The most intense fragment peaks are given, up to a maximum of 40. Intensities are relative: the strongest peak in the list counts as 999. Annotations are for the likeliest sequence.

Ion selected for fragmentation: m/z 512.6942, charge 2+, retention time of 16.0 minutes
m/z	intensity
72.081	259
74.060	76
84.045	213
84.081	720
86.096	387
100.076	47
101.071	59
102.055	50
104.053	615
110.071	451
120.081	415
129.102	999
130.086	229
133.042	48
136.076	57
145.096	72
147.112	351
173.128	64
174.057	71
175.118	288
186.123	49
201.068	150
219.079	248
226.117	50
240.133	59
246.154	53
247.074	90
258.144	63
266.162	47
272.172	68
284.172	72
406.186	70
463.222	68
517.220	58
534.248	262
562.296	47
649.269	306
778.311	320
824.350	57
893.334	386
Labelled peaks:
y1: 175.118
y2: 246.154
y3: 406.186
y4: 534.248
y5: 649.269
y6: 778.311
y7: 893.334
b2: 247.074
y4-NH3: 517.220
a2: 219.079
immonium E-H2O: 84.045
immonium Q: 101.071
immonium E: 102.055
immonium M: 104.053
immonium C(cam): 133.042
Top hit: MDEDQC(cam)AR (firm)
Error: -1.1 ppm
Matched intensity: 38%
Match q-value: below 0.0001
Observed mass: 1023.374 Da
Order not fixed by the main ion series: none

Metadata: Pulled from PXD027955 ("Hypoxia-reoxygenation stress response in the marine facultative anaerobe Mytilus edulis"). The sample derives from Mytilus edulis. Sample details: material: digestive gland mitochondria; extract: phosphoprotein enrichment; treatment: normoxic control. Peptides were produced with trypsin as the protease. Which instrument? Q Exactive.